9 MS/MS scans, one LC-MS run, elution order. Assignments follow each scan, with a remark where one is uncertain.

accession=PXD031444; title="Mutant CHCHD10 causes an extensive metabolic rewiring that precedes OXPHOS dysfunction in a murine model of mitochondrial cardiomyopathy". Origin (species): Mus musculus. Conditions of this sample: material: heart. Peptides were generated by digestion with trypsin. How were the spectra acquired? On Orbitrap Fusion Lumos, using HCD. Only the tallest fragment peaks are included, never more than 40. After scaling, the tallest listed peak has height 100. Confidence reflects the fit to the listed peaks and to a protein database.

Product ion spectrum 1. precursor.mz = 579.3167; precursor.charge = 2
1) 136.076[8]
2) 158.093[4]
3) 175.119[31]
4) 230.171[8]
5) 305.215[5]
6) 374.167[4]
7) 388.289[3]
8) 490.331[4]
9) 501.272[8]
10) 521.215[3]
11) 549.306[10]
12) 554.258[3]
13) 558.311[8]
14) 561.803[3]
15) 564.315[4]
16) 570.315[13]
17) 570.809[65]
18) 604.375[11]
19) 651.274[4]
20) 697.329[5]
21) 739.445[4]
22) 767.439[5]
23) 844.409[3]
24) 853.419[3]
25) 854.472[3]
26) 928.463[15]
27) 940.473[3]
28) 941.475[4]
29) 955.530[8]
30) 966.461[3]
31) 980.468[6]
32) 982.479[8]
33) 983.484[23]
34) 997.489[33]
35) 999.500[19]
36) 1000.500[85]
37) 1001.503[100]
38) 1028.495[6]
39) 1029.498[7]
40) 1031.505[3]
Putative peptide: K(tmtpro)GNYSER
ID confidence: likely, 65%
Alternatives: (tmtpro)-KGNYSER, long shot, 5%
Positional isomers that this scan does not fully resolve.
Observed mass: 1156.619 Da
What each peak is (best match): immonium Y at 136.076, y1-17 at 158.093, y1 at 175.119, tag ion at 305.215, y3-17 at 374.167, b2 at 490.331, y4 at 554.258, prec-18^2+ at 570.315, prec-17^2+ at 570.809, b3 at 604.375, y5-17 at 651.274, a4 at 739.445, b4 at 767.439, b5 at 854.472

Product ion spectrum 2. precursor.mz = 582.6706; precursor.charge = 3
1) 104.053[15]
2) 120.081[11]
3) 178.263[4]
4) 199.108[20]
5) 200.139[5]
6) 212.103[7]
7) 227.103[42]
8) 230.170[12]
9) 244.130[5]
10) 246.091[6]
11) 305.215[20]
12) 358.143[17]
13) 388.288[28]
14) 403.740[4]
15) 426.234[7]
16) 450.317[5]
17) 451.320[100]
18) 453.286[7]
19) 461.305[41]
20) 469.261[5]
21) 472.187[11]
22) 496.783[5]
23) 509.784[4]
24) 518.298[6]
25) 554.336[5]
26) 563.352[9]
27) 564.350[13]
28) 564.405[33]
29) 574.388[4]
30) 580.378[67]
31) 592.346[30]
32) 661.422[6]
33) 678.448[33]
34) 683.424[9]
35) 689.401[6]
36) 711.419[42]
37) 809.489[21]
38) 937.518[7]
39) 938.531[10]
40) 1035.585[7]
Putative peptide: FK(tmtpro)MPEMNIK(tmtpro)
ID confidence: near certain, 99%
From protein: AHNAK nucleoprotein (Ahnak, E9Q616)
Observed mass: 1744.990 Da
What each peak is: immonium M at 104.053, immonium F at 120.081, internal-PE-28 at 199.108, internal-PE at 227.103, internal-MN at 246.091, tag ion at 305.215, internal-MPE at 358.143, y1 at 451.320, b5^2+ at 469.261, internal-PEMN at 472.187, y6-17^2+ at 509.784, y6^2+ at 518.298, b2-17 at 563.352, internal-K(tmtpro)M at 564.350, y2 at 564.405, b2 at 580.378, y3-17 at 661.422, y3 at 678.448, a3 at 683.424, b3 at 711.419, y4 at 809.489, b5 at 937.518, y5 at 938.531, y6 at 1035.585

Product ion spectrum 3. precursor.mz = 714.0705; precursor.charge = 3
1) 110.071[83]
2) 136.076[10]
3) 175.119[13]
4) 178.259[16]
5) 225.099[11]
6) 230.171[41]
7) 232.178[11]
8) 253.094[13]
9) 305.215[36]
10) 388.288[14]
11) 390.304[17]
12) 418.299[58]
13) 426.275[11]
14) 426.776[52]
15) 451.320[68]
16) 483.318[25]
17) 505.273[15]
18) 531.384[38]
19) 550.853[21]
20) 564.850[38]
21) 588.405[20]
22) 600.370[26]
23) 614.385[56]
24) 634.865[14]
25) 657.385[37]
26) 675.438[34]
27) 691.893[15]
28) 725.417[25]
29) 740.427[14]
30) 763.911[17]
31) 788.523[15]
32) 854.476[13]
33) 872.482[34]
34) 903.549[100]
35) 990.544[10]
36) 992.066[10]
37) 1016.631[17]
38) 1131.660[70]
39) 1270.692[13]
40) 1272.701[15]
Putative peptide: not identified
Observed mass: 2139.190 Da

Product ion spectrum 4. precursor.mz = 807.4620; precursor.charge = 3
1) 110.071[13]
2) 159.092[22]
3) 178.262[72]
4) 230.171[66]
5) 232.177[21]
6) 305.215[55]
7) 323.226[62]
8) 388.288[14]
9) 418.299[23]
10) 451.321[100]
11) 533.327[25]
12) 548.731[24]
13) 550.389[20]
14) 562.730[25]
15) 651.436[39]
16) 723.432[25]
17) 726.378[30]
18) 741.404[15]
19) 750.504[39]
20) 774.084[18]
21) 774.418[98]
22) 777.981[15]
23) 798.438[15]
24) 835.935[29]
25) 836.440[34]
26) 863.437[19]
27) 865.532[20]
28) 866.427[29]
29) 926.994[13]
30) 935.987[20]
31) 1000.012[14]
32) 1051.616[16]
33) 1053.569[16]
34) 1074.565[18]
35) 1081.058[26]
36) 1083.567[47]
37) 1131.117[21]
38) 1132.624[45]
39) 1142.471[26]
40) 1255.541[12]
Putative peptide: (tmtpro)-LDW(diox)DK(tmtpro)AWDVTVK(tmtpro)
ID confidence: very likely, 90%
From protein: Glycogen phosphorylase, muscle form (Pygm, Q9WUB3)
Residues: 360-371
Observed mass: 2419.364 Da
What each peak is: immonium W at 159.092, tag ion at 305.215, b1 at 418.299, y1 at 451.321, b2 at 533.327, y2 at 550.389, y3 at 651.436, y4 at 750.504, y8^2+ at 777.981, b8^2+ at 835.935, b8^2+ 13C at 836.440, y5 at 865.532, b4 at 866.427, b10-18^2+ at 926.994, b10^2+ at 935.987, y6 at 1051.616

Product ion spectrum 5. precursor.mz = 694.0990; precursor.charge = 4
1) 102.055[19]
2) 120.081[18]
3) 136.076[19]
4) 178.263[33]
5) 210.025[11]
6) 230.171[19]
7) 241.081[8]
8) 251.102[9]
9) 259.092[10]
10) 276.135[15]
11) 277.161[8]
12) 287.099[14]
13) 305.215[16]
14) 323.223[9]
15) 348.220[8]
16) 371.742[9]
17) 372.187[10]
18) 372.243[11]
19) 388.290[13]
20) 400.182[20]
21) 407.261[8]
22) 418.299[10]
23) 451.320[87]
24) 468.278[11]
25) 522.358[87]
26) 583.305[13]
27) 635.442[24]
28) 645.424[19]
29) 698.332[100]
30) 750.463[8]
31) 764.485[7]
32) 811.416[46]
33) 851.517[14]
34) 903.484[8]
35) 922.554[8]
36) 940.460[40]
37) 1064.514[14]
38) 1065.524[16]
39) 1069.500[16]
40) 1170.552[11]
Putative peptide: (tmtpro)-YDDIEETN(deam)YFQQASELAK(tmtpro)
ID confidence: toss-up, 55%
Alternatives: (tmtpro)-YDDIEETNYFQ(deam)QASELAK(tmtpro), long shot, 20%; (tmtpro)-YDDIEETNYFQQ(deam)ASELAK(tmtpro), long shot, 15%
From protein: NADH-ubiquinone oxidoreductase 75 kDa subunit, mitochondrial (Ndufs1, Q91VD9)
Residues: 656-673
Observed mass: 2772.367 Da
What each peak is (best match): immonium E at 102.055, immonium F at 120.081, immonium Y at 136.076, internal-EE-18 at 241.081, internal-EE at 259.092, internal-FQ at 276.135, tag ion at 305.215, y1 at 451.320, b1 at 468.278, y2 at 522.358, b2 at 583.305, y3 at 635.442, b3 at 698.332, y4 at 764.485, b4 at 811.416, y5 at 851.517, y6 at 922.554, b5 at 940.460, b6 at 1069.500, b7 at 1170.552

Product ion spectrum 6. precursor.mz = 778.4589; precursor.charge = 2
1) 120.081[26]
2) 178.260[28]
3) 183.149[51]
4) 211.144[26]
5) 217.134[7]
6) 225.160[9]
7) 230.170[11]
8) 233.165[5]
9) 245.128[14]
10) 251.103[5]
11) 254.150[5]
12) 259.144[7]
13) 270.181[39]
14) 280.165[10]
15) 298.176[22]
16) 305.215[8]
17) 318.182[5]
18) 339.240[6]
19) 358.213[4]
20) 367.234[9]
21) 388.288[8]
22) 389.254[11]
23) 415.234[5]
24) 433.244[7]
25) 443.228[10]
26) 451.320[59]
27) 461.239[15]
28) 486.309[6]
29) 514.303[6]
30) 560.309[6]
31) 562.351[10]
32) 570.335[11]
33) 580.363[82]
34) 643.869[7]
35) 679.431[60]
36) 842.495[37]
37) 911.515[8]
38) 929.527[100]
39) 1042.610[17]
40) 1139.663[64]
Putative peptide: VGIFPISYVEK(tmtpro)
ID confidence: near certain, 99%
From protein: Sorbin and SH3 domain-containing protein 2 (Sorbs2, Q3UTJ2)
Residues: 989-999
Observed mass: 1554.903 Da
What each peak is: immonium F at 120.081, internal-PI-28 at 183.149, internal-PI at 211.144, internal-FP-28 at 217.134, internal-FP at 245.128, internal-SY at 251.103, b3 at 270.181, internal-PIS-18 at 280.165, internal-PIS at 298.176, tag ion at 305.215, internal-GIF at 318.182, internal-IFP at 358.213, internal-GIFP at 415.234, y1 at 451.320, internal-PISY at 461.239, a5 at 486.309, b5 at 514.303, internal-PISYV at 560.309, y2-18 at 562.351, y7^2+ at 570.335, y2 at 580.363, y8^2+ at 643.869, y3 at 679.431, y4 at 842.495, y5-18 at 911.515, y5 at 929.527, y6 at 1042.610, y7 at 1139.663

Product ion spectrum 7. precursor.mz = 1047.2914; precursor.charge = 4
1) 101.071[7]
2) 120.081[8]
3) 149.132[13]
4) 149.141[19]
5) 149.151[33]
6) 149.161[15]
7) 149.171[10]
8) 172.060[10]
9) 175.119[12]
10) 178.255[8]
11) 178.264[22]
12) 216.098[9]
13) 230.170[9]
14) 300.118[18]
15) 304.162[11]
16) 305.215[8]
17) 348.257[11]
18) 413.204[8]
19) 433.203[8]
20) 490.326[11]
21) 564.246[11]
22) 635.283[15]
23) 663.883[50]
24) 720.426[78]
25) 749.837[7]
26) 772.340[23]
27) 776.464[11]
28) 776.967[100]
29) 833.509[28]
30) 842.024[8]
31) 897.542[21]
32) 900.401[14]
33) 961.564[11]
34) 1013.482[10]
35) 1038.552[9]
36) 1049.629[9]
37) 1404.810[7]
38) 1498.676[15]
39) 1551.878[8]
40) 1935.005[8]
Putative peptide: (tmtpro)-K(tmtpro)LEMSELLLQQFSSQSSAAGGNEQLQHAMEER via the M+1 peak
ID confidence: near certain, 98%
From protein: Golgin subfamily A member 2 (Golga2, Q921M4)
Residues: 341-372
Observed mass: 4185.136 Da (M+1 peak)
What each peak is: immonium Q at 101.071, immonium F at 120.081, y1 at 175.119, internal-SQ at 216.098, y2 at 304.162, tag ion at 305.215, y3 at 433.203, b3^2+ at 490.326, y4 at 564.246, y5 at 635.283, b6^2+ at 663.883, b7^2+ at 720.426, y13^2+ at 749.837, y6 at 772.340, b8^2+ at 776.967, b9^2+ at 833.509, b10^2+ at 897.542, y7 at 900.401, b11^2+ at 961.564, y8 at 1013.482, y13 at 1498.676

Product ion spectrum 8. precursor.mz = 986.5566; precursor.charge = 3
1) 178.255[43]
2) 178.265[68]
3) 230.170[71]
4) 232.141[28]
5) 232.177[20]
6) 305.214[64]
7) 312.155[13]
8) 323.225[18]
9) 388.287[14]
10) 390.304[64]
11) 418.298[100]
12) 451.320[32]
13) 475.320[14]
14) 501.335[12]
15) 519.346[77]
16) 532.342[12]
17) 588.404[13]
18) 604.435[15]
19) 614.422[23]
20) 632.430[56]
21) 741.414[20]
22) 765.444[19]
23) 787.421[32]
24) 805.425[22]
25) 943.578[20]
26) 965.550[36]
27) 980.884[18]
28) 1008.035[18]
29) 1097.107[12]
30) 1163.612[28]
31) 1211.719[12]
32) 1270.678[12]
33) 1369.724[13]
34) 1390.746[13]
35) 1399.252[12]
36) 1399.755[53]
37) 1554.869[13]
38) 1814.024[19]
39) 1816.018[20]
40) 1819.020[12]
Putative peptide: (tmtpro)-ITLPVDFVTADK(tmtpro)FDENAK(tmtpro), carrying a sodium ion in place of a proton (+21.982 Da) at an undetermined site
ID confidence: toss-up, 40%
Observed mass: 2956.648 Da
What each peak is: tag ion at 305.214, internal-PVD at 312.155, a1 at 390.304, b1 at 418.298, y1 at 451.320, b2-18 at 501.335, b2 at 519.346, a3 at 604.435, b3-18 at 614.422, b3 at 632.430, y7^2+ at 741.414, y4 at 765.444, b6 at 943.578, prec-17^3+ at 980.884, y12^2+ at 1008.035, b14^2+ at 1097.107, y15^2+ at 1163.612, y17^2+ at 1270.678

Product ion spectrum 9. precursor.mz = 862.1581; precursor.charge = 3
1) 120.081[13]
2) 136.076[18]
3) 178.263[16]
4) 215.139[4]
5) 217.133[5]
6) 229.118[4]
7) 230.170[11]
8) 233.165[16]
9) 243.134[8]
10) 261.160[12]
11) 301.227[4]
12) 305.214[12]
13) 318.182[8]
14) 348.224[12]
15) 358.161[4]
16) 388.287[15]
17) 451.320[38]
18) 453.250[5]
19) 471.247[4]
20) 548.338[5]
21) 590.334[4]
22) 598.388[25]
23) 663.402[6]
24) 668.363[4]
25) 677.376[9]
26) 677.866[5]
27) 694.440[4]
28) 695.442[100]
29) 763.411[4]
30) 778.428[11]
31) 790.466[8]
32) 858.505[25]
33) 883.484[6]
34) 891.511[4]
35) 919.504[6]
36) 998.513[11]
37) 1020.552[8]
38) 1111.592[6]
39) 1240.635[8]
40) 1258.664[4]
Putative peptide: FLGYTEK(tmtpro)DLELLYPFK(tmtpro)
ID confidence: very likely, 90%
From protein: Epoxide hydrolase 1 (Ephx1, Q9D379)
Residues: 271-286
Observed mass: 2583.452 Da
What each peak is: immonium F at 120.081, immonium Y at 136.076, internal-LE-28 at 215.139, internal-DL at 229.118, a2 at 233.165, internal-LE at 243.134, b2 at 261.160, tag ion at 305.214, b3 at 318.182, y3^2+ at 348.224, internal-DLE at 358.161, y1 at 451.320, internal-DLEL at 471.247, internal-K(tmtpro)D at 548.338, y2 at 598.388, internal-TEK(tmtpro) at 663.402, b9-18^2+ at 677.376, b9-17^2+ at 677.866, y3 at 695.442, internal-TEK(tmtpro)D at 778.428, internal-EK(tmtpro)DL at 790.466, y4 at 858.505, b8 at 1258.664